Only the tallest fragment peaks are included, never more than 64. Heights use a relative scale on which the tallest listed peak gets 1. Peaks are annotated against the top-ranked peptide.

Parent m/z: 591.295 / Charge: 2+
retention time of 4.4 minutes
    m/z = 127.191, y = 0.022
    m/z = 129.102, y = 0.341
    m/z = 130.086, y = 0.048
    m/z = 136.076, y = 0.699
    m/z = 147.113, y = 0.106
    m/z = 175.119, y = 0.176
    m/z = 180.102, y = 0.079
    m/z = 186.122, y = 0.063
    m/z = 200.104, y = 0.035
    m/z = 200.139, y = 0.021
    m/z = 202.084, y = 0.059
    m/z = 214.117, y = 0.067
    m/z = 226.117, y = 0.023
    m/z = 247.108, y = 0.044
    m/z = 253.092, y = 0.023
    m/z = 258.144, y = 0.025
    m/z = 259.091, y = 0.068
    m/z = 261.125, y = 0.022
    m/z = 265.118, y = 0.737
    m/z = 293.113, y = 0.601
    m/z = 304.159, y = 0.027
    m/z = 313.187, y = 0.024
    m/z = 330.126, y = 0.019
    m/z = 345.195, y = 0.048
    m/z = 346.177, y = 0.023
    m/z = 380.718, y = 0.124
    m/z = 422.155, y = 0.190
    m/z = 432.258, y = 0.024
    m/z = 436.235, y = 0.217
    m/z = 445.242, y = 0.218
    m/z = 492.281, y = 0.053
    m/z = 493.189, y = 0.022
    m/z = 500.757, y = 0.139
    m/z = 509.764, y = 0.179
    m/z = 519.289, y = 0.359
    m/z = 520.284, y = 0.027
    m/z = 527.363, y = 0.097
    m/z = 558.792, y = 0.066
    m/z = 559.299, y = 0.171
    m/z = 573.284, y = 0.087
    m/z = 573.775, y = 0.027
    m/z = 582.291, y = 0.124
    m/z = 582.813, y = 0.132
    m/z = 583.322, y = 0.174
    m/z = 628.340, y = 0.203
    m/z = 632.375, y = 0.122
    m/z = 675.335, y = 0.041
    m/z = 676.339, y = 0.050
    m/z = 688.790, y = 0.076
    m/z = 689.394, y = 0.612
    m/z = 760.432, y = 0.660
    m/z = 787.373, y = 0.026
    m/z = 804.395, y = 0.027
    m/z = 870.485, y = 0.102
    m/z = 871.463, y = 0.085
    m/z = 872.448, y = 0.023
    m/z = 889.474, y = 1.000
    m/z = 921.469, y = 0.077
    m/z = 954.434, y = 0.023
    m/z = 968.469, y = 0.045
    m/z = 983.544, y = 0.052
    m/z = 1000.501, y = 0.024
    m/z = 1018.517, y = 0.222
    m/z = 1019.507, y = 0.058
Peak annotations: 175.119 -> y1 +R, 304.159 -> y2 +E, 432.258 -> y3 +K, 519.289 -> y4 +S, 632.375 -> y5 +I, 689.394 -> y6 +G, 345.195 -> y6^2, 760.432 -> y7 +A, 380.718 -> y7^2, 889.474 -> y8 +E, 445.242 -> y8^2, 1018.517 -> y9 +E, 509.764 -> y9^2, 293.113 -> b2 +YE, 422.155 -> b3 +E, 493.189 -> b4 +A, 871.463 -> y8-18, 872.448 -> y8-17, 436.235 -> y8-18^2, 1000.501 -> y9-18, 500.757 -> y9-18^2, 265.118 -> a2, 582.291 -> parent-18^2, 258.144 -> KE internal, 259.091 -> EE internal, 136.076 -> Imm-Y
Proposed peptide: YEEAGISKER
ID confidence: firm
Other contenders: none close
Modified residues: none
Calculated monoisotopic mass: 1180.5724 Da
Share of listed intensity explained: 72%
Bonds covered: 9 of 9
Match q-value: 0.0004
Species: Stylophora pistillata
Peptide ends: one end was not made by the enzyme

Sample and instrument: Digestion protease: trypsin. Ion dissociation was performed by HCD.